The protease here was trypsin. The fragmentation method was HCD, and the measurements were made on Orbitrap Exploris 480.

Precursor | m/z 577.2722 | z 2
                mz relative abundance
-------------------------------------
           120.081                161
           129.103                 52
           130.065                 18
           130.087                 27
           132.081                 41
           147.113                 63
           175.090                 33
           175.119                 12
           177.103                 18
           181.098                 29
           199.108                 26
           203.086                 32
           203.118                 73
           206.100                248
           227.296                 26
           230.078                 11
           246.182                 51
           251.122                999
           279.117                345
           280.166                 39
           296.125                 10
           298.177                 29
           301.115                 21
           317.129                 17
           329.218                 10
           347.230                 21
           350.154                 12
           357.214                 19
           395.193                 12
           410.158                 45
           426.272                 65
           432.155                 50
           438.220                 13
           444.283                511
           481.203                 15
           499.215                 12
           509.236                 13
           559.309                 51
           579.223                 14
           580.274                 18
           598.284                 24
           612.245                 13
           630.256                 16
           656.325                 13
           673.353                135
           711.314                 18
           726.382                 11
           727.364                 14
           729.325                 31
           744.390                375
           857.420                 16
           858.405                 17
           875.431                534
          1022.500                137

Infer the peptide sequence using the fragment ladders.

Precursor (2+) at m/z 577.2722: neutral mass 1152.530 Da.

y ions: C-terminus first, starting mass water plus a proton (19.018):
y1 147.113: +128.095 = K
y2 246.182: +99.069 = V
y3 347.230: +101.048 = T
y4 444.283: +97.053 = P
y5 559.309: +115.026 = D
y6 673.353: +114.044 = N
y7 744.390: +71.037 = A
y8 875.431: +131.041 = M
y9 1022.500: +147.069 = F
Step from the final y ion to the whole peptide (MH+): 131.04 = M

b series, N-terminal end first, starting from the mass of a proton (1.007):
b2 279.117: +278.110 = possibly D + Y, or F + M (order not shown)
b3 410.158: +131.041 = M

MFMANDPTVK, calculated mass 1152.531 Da, is the peptide that was matched.

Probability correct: 0.99
Ions assigned: 251.122 -> a2, 875.431 -> y8, 444.283 -> y4, 744.390 -> y7, 279.117 -> b2, 120.081 -> imm(F), 1022.500 -> y9, 673.353 -> y6, 426.272 -> y4-18, 147.113 -> y1, 129.103 -> y1-18, 246.182 -> y2, 559.309 -> y5, 432.155 -> int MAND, 410.158 -> b3, 280.166 -> int PTV-18, 175.090 -> int MA-28, 203.086 -> int MA, 298.177 -> int PTV, 181.098 -> int PT-18, 130.087 -> y1-17, 199.108 -> int PT, 301.115 -> int AND, 347.230 -> y3, 317.129 -> int MAN, 858.405 -> y8-17, 857.420 -> y8-18, 727.364 -> y7-17, 438.220 -> y8^2, 656.325 -> y6-17, 350.154 -> int FMA, 726.382 -> y7-18, 230.078 -> int ND, 329.218 -> y3-18